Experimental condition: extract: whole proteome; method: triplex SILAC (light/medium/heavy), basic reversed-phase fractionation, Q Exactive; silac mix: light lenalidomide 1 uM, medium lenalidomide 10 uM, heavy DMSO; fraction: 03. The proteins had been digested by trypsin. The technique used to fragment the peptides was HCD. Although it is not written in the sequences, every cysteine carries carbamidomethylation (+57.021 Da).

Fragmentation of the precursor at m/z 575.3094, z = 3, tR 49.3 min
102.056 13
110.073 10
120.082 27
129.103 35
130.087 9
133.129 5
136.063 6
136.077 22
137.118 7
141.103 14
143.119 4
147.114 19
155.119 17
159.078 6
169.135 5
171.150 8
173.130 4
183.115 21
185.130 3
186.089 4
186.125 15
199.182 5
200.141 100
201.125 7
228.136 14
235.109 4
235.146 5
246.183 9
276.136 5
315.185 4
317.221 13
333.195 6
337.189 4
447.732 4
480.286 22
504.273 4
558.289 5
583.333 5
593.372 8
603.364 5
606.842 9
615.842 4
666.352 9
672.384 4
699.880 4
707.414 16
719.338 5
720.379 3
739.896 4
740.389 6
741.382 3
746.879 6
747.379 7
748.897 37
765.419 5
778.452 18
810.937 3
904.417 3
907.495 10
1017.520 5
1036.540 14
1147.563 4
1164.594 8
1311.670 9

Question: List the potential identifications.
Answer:
1. NIGKFQEEANIYAVK (99%)

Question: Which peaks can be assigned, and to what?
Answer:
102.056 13 E immonium
110.073 10 ?
120.082 27 F immonium
129.103 35 y1-H2O
130.087 9 y1-NH3
133.129 5 ?
136.063 6 ?
136.077 22 Y immonium
137.118 7 ?
141.103 14 ?
143.119 4 ?
147.114 19 y1
155.119 17 ?
159.078 6 ?
169.135 5 ?
171.150 8 ?
173.130 4 ?
183.115 21 ?
185.130 3 ?
186.089 4 internal AN
186.125 15 internal GK
199.182 5 ?
200.141 100 a2
201.125 7 ?
228.136 14 b2
235.109 4 internal YA
235.146 5 ?
246.183 9 y2
276.136 5 internal FQ
315.185 4 ?
317.221 13 y3
333.195 6 internal GKF
337.189 4 ?
447.732 4 ?
480.286 22 y4
504.273 4 ?
558.289 5 ?
583.333 5 ?
593.372 8 y5
603.364 5 ?
606.842 9 ?
615.842 4 ?
666.352 9 ?
672.384 4 ?
699.880 4 ?
707.414 16 y6
719.338 5 ?
720.379 3 ?
739.896 4 y13-H2O++
740.389 6 y13-NH3++
741.382 3 ?
746.879 6 ?
747.379 7 ?
748.897 37 y13++
765.419 5 ?
778.452 18 y7
810.937 3 ?
904.417 3 ?
907.495 10 y8
1017.520 5 ?
1036.540 14 y9
1147.563 4 y10-NH3
1164.594 8 y10
1311.670 9 y11

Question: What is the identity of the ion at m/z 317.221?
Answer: For m/z 317.221, the assignment is y3: the last 3 residues (AVK), charge 1+.